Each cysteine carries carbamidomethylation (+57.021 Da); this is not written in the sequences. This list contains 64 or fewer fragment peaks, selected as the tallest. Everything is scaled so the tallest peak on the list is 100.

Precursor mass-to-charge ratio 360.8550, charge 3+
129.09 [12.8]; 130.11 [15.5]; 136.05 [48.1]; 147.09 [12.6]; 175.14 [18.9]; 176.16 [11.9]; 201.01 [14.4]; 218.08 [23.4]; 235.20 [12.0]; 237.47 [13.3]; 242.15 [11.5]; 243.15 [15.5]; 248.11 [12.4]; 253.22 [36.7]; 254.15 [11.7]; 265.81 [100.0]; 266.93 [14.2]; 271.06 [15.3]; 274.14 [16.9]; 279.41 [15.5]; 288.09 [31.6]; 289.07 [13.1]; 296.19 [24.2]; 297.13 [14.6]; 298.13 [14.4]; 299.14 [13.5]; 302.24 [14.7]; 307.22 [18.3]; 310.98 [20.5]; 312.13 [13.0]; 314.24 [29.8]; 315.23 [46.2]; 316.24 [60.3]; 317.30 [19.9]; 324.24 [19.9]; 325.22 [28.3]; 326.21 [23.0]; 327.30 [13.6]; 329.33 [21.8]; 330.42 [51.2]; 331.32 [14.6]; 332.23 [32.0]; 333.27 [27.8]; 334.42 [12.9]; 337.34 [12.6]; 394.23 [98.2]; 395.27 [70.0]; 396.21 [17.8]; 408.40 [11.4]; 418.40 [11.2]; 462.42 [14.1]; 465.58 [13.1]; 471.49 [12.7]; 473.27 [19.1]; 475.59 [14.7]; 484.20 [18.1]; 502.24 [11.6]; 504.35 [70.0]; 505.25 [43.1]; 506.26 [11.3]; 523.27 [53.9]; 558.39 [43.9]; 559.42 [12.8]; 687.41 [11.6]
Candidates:
#1 [+26.0157]-LRVYESCK 0.55
Observed mass: 1079.543 Da
Marked peaks:
130.11 y1-NH3+
136.05 Y immonium
147.09 y1+
296.19 b2+
307.22 y2+
394.23 y3+
471.49 y7++
523.27 y4+
558.39 b4+
559.42 b4+ M+1
687.41 b5+

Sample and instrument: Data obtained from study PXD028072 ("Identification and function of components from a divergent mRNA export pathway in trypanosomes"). Organism of origin: Trypanosoma cruzi Dm28c. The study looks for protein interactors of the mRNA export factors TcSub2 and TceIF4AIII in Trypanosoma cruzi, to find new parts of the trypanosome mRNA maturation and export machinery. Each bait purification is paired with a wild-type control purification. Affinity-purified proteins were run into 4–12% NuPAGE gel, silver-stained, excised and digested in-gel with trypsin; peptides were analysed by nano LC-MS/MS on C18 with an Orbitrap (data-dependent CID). Conditions of this sample: strain: Dm28c; treatment: pull-down bait TcSub2. The protein sample was treated with trypsin for digestion. Note that the instrument was LTQ Orbitrap XL ETD. Fragment m/z values are accurate only to about 0.5.